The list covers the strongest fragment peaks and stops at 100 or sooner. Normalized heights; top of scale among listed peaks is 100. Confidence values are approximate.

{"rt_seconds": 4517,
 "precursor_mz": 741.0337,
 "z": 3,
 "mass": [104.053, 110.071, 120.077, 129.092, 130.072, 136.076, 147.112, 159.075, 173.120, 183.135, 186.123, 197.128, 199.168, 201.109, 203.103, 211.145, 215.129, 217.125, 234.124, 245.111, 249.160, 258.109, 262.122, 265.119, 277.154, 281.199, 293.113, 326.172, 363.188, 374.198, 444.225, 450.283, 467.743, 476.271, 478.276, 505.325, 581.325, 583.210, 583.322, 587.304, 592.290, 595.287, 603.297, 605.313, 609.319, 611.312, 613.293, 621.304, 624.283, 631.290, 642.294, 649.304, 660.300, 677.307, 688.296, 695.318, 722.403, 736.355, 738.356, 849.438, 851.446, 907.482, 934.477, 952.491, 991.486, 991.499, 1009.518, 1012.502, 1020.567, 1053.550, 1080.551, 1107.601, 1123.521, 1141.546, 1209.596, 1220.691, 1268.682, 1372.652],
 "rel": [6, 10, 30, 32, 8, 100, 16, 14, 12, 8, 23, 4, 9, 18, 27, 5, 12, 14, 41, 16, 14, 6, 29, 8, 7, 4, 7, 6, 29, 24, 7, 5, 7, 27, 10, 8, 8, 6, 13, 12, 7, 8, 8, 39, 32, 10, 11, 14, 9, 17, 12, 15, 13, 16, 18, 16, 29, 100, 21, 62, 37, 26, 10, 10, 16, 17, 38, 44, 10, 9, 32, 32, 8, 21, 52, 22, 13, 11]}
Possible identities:
* ILNHMIETGAEYIMELTDK (99%)
PTMs: none
Calculated monoisotopic mass: 2220.0806 Da
Precursor error: -0.6 ppm
Cleavages seen: 14 of 18
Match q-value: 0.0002
Neutral mass: 2220.079 Da
Order not shown by the fragments: I1-H4, T17-D18
Matched peaks: imm(M) (104.053) | imm(H) (110.071) | imm(Y) (136.076) | y1 (147.112) | internal TG (159.075) | y2-NH3 (245.111) | internal YI-CO (249.160) | internal GAE (258.109) | internal EY-CO (265.119) | internal YI (277.154) | internal EY (293.113) | y3 (363.188) | a4 (450.283) | b8-H2O^2+ (467.743) | y4 (476.271) | b4 (478.276) | a5 (581.325) | y5-H2O (587.304) | b5-NH3 (592.290) | y5 (605.313) | b5 (609.319) | b6 (722.403) | y6 (736.355) | y7 (849.438) | b7 (851.446) | b8-H2O (934.477) | b8 (952.491) | b9-H2O (991.499) | b9 (1009.518) | y8 (1012.502) | b10 (1080.551) | y9 (1141.546) | b11 (1209.596) | b12 (1372.652)

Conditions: Protease: trypsin.